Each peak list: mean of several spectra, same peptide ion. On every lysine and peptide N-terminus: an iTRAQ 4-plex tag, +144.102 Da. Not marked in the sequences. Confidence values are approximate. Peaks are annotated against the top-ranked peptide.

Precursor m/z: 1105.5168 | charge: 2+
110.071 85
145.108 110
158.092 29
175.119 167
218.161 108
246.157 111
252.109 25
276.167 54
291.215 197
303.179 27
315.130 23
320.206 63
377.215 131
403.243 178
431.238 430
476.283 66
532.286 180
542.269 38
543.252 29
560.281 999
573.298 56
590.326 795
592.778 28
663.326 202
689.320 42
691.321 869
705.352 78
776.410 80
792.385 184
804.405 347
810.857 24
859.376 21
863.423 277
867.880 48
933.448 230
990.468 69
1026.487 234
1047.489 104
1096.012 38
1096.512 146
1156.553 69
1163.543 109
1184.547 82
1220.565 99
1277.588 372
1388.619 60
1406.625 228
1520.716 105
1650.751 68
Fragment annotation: y1 +R (175.119), y2 +T (276.167), y3 +T (377.215), y4 +V (476.283), y5 +N (590.326), y6 +D (705.352), y7 +S (792.385), y8 +A (863.423), y9 +Y (1026.487), y10 +H (1163.543), y11 +G (1220.565), y12 +G (1277.588), y13 +E (1406.625), y15 +MI (1650.751), b1 +T (246.157), b2 +G (303.179), b3 +Q (431.238), b4 +E (560.281), b5 +M (691.321), b6 +I (804.405), b7 +E (933.448), b8 +G (990.468), b9 +G (1047.489), b10 +H (1184.547), b10^2 (592.778), b14^2 (810.857), b15^2 +N (867.880), y1-17 (158.092), y5-17 (573.298), y13-18 (1388.619), b4-18 (542.269), b4-17 (543.252), a1 (218.161), a3 (403.243), a4 (532.286), a5 (663.326), a6 (776.410), a10 (1156.553), precursor-18^2 (1096.512), internal GGH (252.109), internal GQE (315.130), imm(H) (110.071), whole tag (145.108)
Likeliest peptide: TGQEMIEGGHYASDNVTTR, confident
Modifications: only the fixed ones; Calculated mass: 2209.0191 Da; Intensity explained: 94%

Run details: Sampled organism(s): Plasmodium falciparum. Precursor fragmentation: HCD.